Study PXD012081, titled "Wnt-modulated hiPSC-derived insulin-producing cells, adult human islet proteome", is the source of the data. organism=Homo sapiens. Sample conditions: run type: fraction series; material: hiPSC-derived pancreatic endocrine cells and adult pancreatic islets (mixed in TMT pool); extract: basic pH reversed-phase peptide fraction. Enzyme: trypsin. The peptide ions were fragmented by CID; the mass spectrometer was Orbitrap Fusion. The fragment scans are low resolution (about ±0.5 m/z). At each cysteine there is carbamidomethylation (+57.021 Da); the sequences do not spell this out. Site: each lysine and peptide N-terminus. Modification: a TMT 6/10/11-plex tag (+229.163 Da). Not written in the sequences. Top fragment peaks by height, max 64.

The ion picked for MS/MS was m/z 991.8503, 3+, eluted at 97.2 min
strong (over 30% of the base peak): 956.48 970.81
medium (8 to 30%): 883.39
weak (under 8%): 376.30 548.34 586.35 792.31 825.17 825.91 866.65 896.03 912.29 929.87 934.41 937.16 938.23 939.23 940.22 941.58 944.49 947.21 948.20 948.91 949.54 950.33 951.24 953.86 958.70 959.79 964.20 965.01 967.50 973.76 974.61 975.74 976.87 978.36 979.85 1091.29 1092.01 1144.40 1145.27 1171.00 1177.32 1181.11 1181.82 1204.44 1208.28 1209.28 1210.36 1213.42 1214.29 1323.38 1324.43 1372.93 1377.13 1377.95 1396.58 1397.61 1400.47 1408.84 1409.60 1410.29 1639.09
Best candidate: VQ[Deamidated]YEEVAEKDDLM[Oxidation]GVEDTAK (speculative) or VQYEEVAEKDDLM[Oxidation]GVEDTAK via the M+1 peak (speculative)
A deamidated peptide is hard to tell from a heavier isotope of the unmodified one.
Measured neutral mass: 2972.529 Da
Ion assignments under the best match: b10++ (825.91) | b11++ (883.39) | b12++ (940.22) | a6 (950.33) | b6 (978.36) | b17++ (1213.42)